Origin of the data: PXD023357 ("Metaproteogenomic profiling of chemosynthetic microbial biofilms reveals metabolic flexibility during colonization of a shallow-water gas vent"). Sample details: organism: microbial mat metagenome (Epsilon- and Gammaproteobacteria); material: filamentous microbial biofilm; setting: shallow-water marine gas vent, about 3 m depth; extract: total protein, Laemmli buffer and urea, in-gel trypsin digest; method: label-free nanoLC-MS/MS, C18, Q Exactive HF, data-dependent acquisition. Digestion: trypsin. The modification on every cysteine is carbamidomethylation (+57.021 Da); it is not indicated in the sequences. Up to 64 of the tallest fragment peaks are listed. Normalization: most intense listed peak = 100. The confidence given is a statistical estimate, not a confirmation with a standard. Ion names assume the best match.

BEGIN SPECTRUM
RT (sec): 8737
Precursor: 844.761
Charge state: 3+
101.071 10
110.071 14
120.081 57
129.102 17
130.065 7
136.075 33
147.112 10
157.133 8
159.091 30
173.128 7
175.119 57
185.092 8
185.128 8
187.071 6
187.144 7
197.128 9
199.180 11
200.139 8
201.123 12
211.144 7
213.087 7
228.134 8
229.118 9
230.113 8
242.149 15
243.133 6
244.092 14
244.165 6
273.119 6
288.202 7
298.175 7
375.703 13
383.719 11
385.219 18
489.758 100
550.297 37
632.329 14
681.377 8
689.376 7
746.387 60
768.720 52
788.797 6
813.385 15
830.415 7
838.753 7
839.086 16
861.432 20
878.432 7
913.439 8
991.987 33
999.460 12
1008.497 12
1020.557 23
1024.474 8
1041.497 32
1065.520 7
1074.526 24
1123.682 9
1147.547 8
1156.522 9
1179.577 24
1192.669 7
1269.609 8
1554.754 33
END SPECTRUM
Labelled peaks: 175.119 -> y1 | 550.297 -> y4 | 913.439 -> y7 | 1041.497 -> y8 | 1156.522 -> y9 | 1269.609 -> y10 | 1554.754 -> y12 | 1074.526 -> y18(2+) | 768.720 -> y19(3+) | 229.118 -> b2 | 385.219 -> b3 | 383.719 -> b7(2+) | 489.758 -> b9(2+) | 632.329 -> b11(2+) | 746.387 -> b13(2+) | 991.987 -> b17(2+) | 1179.577 -> b20(2+) | 273.119 -> y2-NH3 | 1024.474 -> y8-NH3 | 1065.520 -> y18-H2O(2+) | 201.123 -> a2 | 838.753 -> precursor-H2O(3+) | 839.086 -> precursor-NH3(3+) | 185.092 -> int PD-CO | 213.087 -> int PD | 230.113 -> int QT | 244.092 -> int DQ | 101.071 -> Imm-Q | 120.081 -> Imm-F | 159.091 -> Imm-W
Sequence: IDRPGARPDWVLDQTFDLFDR (99%)
Modified residues: none | Explained intensity: 67% | Precursor neutral mass: 2531.261 Da